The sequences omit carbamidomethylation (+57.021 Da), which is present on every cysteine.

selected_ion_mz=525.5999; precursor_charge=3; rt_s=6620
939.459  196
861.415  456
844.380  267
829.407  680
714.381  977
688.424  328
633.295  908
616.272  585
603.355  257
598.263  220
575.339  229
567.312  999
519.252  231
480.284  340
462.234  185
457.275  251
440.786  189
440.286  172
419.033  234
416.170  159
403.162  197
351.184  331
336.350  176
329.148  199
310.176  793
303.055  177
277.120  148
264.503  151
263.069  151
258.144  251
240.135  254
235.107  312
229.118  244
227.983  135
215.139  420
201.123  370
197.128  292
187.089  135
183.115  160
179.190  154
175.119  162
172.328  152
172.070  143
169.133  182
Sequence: KEGFGNLDFSAVYK (0.99)
Mods: none | Elemental formula: C73H107N17O22 | Mass error: +0.1 ppm | From protein: 3-hydroxyisobutyrate dehydrogenase (hibD, O66454) | Position in protein: 270-283 | Protein's organism: Aquifex aeolicus | Measured neutral mass: 1573.778 Da
Explained peaks: y5 = 567.312, y6 = 714.381, b6 = 633.295, y2 = 310.176, y7 = 829.407, b6-NH3 = 616.272, b8 = 861.415, int. LD-CO = 201.123, y4 = 480.284, int. FS = 235.107, b8-NH3 = 844.380, b2-H2O = 240.135, b2 = 258.144, int. LD = 229.118, b5 = 519.252, b4 = 462.234, int. GN = 172.070

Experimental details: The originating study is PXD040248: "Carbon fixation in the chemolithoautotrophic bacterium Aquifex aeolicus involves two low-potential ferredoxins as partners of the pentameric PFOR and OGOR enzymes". The material is from Aquifex aeolicus. Sample details: strain: VF5; material: cells; medium: SME mineral medium with H2/CO2 and thiosulfate; time: late exponential phase; extract: soluble fraction. The enzyme used for digestion was trypsin. Recorded with HCD fragmentation (instrument: Q Exactive).